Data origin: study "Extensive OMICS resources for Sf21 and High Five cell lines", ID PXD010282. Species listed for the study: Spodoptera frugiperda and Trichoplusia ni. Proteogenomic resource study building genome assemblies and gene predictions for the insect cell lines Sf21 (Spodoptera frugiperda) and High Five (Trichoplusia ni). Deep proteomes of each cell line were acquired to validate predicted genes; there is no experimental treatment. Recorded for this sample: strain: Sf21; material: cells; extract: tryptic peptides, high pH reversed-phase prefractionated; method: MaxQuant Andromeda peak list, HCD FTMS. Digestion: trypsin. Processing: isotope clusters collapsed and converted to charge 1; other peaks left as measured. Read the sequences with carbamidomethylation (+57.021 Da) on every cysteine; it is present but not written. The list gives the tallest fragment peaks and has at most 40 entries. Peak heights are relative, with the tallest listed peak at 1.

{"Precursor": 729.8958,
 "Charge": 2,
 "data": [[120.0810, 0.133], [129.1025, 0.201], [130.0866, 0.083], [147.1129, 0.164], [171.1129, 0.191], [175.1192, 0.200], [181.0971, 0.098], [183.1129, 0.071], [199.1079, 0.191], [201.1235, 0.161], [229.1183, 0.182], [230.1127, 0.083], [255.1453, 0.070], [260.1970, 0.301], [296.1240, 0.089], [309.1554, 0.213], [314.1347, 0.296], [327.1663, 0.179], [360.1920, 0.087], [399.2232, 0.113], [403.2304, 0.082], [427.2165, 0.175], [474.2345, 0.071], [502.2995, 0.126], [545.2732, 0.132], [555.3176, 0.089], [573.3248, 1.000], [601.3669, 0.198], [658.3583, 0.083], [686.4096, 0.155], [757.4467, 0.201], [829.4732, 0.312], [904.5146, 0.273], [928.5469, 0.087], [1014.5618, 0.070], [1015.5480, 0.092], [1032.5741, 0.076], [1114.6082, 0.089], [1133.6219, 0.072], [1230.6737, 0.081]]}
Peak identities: y1 147.1129 | y2 260.1970 | y5 573.3248 | y6 686.4096 | y7 757.4467 | y8 904.5146 | y9 1032.5741 | y10 1133.6219 | y11 1230.6737 | b2 229.1183 | b4 427.2165 | y1-H2O 129.1025 | y1-NH3 130.0866 | y5-H2O 555.3176 | y9-H2O 1014.5618 | y9-NH3 1015.5480 | a2 201.1235 | a4 399.2232 | internal PT-CO 171.1129 | internal PT-H2O 181.0971 | internal PT 199.1079 | internal TQ 230.1127 | internal DPT-H2O 296.1240 | internal PTQ-H2O 309.1554 | internal DPT 314.1347 | internal PTQ 327.1663 | internal PTQF 474.2345 | internal PTQFA 545.2732 | internal PTQFAI 658.3583 | immonium F 120.0810
Best hit: IDPTQFAIPTDIK (prob. 99%)
Modified residues: none
Calculated mass: 1457.7766 Da
Matched intensity: 80%
Bond coverage: 9 of 12
Precursor neutral mass: 1457.777 Da
Residues the ladder does not order: I1-D2, P9-D11